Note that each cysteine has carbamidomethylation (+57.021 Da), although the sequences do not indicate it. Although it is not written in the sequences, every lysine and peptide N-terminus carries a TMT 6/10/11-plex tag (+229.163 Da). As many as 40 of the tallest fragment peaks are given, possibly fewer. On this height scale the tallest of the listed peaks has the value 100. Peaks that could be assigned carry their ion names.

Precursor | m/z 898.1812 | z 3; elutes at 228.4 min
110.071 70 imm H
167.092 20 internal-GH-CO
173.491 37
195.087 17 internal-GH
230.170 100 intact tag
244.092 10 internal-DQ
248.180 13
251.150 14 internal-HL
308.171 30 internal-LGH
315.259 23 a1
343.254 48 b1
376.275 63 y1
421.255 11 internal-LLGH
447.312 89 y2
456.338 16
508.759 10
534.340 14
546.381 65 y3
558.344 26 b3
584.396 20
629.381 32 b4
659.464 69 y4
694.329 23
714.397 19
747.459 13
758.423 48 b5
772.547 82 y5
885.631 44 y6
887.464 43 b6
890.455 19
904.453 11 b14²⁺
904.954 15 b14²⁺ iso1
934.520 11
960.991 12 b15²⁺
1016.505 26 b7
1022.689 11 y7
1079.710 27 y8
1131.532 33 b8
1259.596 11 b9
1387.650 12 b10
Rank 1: ISQAEEEDQQLLGHLLLVAK
P(correct): 0.99
Calculated mass: 2691.5213 Da; Precursor mass error: +0.2 ppm; Explained intensity: 85%; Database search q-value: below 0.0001; Measured neutral mass: 2691.522 Da

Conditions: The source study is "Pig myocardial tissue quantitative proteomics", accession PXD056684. Species sampled: Sus scrofa domesticus. Conditions of this sample: strain: Large White; material: myocardial tissue. Protease for the digest: trypsin. Acquisition: HCD on Orbitrap Fusion.